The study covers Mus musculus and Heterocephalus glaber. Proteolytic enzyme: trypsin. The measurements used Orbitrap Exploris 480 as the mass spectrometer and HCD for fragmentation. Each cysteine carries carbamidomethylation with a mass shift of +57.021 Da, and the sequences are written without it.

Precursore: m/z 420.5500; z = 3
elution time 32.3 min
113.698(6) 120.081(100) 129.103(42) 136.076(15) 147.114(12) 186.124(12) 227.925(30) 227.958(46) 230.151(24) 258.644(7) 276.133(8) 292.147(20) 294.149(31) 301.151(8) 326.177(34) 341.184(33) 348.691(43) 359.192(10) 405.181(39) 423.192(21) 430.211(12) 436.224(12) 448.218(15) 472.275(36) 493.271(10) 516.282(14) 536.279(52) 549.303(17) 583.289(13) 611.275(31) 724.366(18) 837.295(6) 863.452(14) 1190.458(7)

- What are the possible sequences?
    FGKDYLLEM[Oxidation]K, 99%

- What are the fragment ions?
  120.081 is immonium F, 129.103 is y1-H2O, 136.076 is immonium Y, 147.114 is y1, 186.124 is internal GK, 230.151 is y2-CH4SO, 294.149 is y2, 301.151 is internal GKD, 359.192 is y3-CH4SO, 405.181 is y3-H2O, 423.192 is y3, 430.211 is b4-H2O, 448.218 is b4, 472.275 is y4-CH4SO, 536.279 is y4, 583.289 is a5, 611.275 is b5, 724.366 is b6, 863.452 is y7-CH4SO

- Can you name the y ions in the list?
  y1, y2, y3 and y4.